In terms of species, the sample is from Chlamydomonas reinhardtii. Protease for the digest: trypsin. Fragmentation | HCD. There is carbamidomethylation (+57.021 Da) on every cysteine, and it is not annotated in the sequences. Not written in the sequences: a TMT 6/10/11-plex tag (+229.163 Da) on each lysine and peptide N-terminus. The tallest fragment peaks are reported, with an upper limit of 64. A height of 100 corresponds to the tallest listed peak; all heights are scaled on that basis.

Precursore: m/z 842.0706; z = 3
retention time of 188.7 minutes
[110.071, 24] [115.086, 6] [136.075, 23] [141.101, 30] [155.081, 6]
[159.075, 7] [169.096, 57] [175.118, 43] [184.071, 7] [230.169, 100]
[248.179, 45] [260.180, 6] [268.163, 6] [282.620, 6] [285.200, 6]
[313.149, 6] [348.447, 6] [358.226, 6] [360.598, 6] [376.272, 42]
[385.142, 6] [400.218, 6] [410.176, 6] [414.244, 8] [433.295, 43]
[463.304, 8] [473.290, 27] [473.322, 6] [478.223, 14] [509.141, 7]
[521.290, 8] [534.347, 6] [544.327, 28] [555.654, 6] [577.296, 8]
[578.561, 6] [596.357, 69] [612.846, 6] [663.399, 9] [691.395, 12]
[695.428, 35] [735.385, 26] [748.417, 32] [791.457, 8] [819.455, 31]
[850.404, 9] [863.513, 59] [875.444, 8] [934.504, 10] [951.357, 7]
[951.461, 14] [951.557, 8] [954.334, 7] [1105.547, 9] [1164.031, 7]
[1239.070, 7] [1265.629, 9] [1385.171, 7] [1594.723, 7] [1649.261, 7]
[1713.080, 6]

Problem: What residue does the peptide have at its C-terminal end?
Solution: Lysine [K].

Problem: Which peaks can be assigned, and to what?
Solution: 376.272 = y1; 433.295 = y2; 596.357 = y3; 695.428 = y4; 863.513 = y6; 473.290 = b3; 544.327 = b4; 691.395 = b5; 748.417 = b6; 819.455 = b7; 1105.547 = b11; 663.399 = a5; 791.457 = a7; 268.163 = PAV internal; 136.075 = imm(Y); 230.169 = intact tag

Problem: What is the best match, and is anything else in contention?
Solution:
  GSVAFGAGGGDGS[+79.9663]GAGM[+15.9949]PAVYGK, 99%

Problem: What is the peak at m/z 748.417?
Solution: The identity of the m/z 748.417 peak is b6: the first 6 residues (GSVAFG), charge 1+.